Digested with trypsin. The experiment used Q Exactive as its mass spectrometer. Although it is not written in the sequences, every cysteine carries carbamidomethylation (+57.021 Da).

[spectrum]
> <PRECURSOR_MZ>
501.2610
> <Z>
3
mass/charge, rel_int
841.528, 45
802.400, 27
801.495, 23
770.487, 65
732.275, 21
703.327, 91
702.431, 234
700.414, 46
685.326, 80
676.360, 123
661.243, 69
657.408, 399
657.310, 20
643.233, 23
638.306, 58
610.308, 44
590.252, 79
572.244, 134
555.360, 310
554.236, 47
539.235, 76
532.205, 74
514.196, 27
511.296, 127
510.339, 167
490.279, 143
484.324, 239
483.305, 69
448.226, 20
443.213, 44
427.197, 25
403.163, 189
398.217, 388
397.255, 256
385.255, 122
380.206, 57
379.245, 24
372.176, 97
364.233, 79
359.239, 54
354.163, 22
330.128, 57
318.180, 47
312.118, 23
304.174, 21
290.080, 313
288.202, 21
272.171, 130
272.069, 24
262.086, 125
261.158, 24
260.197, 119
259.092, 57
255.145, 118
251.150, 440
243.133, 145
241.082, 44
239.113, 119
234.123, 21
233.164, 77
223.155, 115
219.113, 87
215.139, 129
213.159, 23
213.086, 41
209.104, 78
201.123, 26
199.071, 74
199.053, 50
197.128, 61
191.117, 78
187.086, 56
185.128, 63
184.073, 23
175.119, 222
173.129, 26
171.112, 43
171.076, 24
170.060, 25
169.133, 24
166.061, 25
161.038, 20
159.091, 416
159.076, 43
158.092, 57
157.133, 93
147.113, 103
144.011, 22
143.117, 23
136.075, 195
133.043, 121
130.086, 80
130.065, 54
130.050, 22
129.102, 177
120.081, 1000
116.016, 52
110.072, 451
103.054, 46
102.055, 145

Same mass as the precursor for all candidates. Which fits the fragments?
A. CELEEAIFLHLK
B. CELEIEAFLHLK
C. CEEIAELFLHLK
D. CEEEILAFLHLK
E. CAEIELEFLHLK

(A)
Looking at matched b and y ions, we get 12 for A, 8 for B, 9 for C, 8 for D and 5 for E.

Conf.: 99%
Fragment annotation: 102.055 -> E immonium; 110.072 -> H immonium; 120.081 -> F immonium; 129.102 -> y1-18; 130.086 -> y1-17; 133.043 -> a1; 147.113 -> y1; 260.197 -> y2; 262.086 -> a2; 272.069 -> b2-18; 290.080 -> b2; 312.118 -> int(EEA-18); 330.128 -> int(EEA); 354.163 -> int(ELE-18); 364.233 -> int(LHL); 372.176 -> int(ELE); 379.245 -> y3-18; 397.255 -> y3; 398.217 -> int(FLH); 403.163 -> b3; 443.213 -> int(LEEA); 510.339 -> y4; 514.196 -> b4-18; 532.205 -> b4; 643.233 -> b5-18; 657.408 -> y5; 661.243 -> b5; 732.275 -> b6; 770.487 -> y6; 841.528 -> y7